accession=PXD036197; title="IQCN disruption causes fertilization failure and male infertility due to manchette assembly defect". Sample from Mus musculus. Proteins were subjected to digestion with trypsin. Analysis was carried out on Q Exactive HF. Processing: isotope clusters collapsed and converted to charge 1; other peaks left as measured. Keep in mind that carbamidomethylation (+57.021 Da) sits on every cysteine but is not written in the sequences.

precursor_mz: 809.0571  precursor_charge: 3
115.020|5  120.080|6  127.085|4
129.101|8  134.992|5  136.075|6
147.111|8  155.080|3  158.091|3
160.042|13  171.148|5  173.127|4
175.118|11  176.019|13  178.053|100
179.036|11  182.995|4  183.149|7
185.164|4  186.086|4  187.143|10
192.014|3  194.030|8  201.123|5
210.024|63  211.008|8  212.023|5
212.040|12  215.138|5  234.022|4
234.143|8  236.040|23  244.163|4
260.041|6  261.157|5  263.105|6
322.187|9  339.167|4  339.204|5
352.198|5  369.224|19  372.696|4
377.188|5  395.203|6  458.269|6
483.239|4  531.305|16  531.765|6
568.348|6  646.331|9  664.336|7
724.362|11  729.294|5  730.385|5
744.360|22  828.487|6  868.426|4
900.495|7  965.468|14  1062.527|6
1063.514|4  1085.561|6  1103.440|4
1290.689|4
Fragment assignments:
y(1)-NH3	158.091
y(1)	175.118
y(3)-NH3	352.198
y(3)	369.224
b(4)-H2O	377.188
b(4)	395.203
y(9)(2+)	483.239
y(10)(2+)	531.765
b(7)-H2O	646.331
b(7)	664.336
y(6)	724.362
y(22)(3+)	744.360
y(8)	868.426
y(9)	965.468
y(10)	1062.527
Candidate peptides:
1) HGLSPATPIQGCSGPPGSPEEPPR [90%]
Mods: only the fixed ones
Monoisotopic mass: 2424.1492 Da
Explained intensity: 22%
Bonds covered: 9 of 23
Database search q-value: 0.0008